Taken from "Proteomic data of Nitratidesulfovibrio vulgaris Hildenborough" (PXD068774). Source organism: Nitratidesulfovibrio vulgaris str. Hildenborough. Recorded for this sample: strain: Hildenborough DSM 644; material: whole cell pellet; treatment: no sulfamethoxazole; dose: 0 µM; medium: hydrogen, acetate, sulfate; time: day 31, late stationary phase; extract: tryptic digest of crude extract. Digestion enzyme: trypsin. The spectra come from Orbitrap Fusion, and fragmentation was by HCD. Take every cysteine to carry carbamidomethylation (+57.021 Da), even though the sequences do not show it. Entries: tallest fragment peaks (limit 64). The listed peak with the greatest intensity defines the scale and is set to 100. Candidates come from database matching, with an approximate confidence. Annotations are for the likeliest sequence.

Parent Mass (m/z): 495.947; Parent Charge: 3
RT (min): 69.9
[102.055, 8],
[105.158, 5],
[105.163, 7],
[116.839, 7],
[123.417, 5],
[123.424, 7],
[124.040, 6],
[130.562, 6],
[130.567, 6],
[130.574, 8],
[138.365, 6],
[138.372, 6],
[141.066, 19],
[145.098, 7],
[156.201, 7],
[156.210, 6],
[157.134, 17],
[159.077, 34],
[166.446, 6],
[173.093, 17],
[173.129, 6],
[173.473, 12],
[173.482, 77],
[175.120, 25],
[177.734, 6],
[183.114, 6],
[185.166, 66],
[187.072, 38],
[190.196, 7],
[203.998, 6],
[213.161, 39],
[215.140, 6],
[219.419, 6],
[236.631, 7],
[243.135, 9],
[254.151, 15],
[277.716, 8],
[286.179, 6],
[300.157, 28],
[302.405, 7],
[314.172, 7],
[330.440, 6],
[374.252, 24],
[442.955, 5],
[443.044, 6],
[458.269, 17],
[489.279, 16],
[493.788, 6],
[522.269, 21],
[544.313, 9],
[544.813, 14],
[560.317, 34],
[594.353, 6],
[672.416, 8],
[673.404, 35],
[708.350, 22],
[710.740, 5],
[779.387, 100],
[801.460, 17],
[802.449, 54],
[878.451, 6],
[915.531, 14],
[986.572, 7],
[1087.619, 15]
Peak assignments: 802.449 y7, 187.072 b2, 673.404 y6, 560.317 y5, 159.077 a2, 300.157 b3, 175.120 y1, 374.252 y3, 458.269 y8²⁺, 489.279 y4, 1087.619 y10, 915.531 y8, 544.313 y10²⁺, 102.055 Imm-E, 236.631 y4-NH3²⁺, 986.572 y9, 314.172 AIE internal, 493.788 y9²⁺, 286.179 TAI internal
ID: GELVTAIELAN[+0.9840]AKR
Match confidence: 0.99
Chemical formula: C64H112N18O22
Monoisotopic mass: 1484.8199 Da
Explained intensity: 37%
Cleavages seen: 11 of 13
Taxon: Nitratidesulfovibrio vulgaris
Precursor neutral mass: 1484.819 Da